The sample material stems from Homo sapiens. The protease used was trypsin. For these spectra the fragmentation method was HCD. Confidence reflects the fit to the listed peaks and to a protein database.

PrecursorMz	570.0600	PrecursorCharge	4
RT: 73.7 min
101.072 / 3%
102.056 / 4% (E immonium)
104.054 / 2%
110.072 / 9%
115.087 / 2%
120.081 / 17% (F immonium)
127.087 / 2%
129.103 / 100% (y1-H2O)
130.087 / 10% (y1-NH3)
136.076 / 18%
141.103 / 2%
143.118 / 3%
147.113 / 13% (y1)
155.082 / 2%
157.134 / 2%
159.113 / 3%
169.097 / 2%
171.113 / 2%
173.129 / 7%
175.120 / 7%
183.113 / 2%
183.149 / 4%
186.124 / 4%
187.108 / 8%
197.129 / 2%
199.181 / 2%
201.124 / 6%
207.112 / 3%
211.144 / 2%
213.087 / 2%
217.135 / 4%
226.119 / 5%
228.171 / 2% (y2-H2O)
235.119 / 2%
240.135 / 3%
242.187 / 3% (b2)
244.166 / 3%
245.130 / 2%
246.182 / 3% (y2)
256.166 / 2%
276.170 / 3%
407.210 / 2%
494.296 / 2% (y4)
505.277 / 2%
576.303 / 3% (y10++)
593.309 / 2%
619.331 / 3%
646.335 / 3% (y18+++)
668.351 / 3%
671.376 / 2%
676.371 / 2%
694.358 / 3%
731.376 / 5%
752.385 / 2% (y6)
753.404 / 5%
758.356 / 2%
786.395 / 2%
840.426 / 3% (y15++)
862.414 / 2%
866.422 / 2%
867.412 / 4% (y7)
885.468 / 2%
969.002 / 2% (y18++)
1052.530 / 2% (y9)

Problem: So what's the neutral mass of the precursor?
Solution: 2276.211 Da, where the mass equals 4 times (m/z − 1.00728).

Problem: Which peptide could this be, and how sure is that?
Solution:
- IKVSGLGEKVDVGKDQ(deam)EFTVK: probable

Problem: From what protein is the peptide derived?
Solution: Filamin-A (FLNA, P21333), residues 974 to 994.